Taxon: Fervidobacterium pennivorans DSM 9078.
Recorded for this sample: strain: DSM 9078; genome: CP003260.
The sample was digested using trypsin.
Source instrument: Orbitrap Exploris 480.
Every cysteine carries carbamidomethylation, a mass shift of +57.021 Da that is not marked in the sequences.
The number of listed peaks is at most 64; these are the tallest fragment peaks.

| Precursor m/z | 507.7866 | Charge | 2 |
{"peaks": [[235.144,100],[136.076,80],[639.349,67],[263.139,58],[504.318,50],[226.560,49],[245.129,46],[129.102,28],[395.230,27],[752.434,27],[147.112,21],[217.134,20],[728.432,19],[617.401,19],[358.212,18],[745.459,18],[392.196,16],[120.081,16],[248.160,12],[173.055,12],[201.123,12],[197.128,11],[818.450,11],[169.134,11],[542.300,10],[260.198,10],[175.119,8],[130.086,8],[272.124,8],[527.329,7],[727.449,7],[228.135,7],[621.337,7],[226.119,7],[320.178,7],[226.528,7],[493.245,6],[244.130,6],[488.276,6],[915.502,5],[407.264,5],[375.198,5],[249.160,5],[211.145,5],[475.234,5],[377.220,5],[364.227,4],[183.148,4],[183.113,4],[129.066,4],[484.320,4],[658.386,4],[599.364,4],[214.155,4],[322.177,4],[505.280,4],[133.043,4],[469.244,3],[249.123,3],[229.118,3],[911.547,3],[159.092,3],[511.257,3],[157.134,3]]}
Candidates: {"VYIPFFTK": "secure"}
Modifications: none
Theoretical neutral mass: 1013.5586 Da
Precursor error: +0.0 ppm
Explained intensity: 60%
Backbone bonds with an ion: 7 of 7
Protein match: Diguanylate cyclase (GGDEF) domain-containing protein (Ferpe_0472, H9UAR8)
Location: 140-147
Protein's organism: Fervidobacterium pennivorans
Termini: one end was not made by the enzyme
Peak annotations: y(1) at 147.112; y(2) at 248.160; y(3) at 395.230; y(4) at 542.300; y(5) at 639.349; y(5)++ at 320.178; y(6) at 752.434; y(7) at 915.502; b(2) at 263.139; y(1)-H2O at 129.102; y(1)-NH3 at 130.086; y(3)-H2O at 377.220; y(5)-H2O at 621.337; b(2)-H2O at 245.129; b(3)-H2O at 358.212; a(2) at 235.144; internal IP-CO at 183.148; internal IP at 211.145; internal FT at 249.123; internal PFF at 392.196; internal PFFT at 493.245; internal IPFF at 505.280; Imm-F at 120.081; Imm-Y at 136.076